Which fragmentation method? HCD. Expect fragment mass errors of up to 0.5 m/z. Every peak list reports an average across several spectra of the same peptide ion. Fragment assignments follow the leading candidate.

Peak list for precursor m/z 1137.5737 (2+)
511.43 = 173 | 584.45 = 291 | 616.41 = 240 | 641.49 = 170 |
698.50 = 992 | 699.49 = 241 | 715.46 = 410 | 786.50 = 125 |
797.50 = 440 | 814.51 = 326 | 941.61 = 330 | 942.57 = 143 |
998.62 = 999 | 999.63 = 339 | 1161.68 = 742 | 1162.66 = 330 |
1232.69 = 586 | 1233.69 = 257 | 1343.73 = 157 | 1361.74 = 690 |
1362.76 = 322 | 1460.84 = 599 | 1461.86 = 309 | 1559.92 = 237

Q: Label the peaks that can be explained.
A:
584.45,y6
641.49,y7
698.50,y8
941.61,y11
998.62,y12
1161.68,y13
1232.69,y14
1361.74,y15
1460.84,y16
1559.92,y17
715.46,b6
814.51,b7
1343.73,y15-18
797.50,b7-17
786.50,a7
699.49,y8 isotope
942.57,y11 isotope
999.63,y12 isotope
1162.66,y13 isotope
1233.69,y14 isotope
1362.76,y15 isotope

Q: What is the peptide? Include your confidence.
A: VVWNSEVVEAYGGADGGPLAGVK, probability 99%

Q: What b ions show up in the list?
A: b6 and b7.

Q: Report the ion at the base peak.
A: The signal at m/z 998.62 corresponds to y12, namely the last 12 residues (GGADGGPLAGVK), charge 1+.

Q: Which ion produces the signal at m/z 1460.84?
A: m/z 1460.84 is assigned as y16, that is, the last 16 residues (VEAYGGADGGPLAGVK), charge 1+.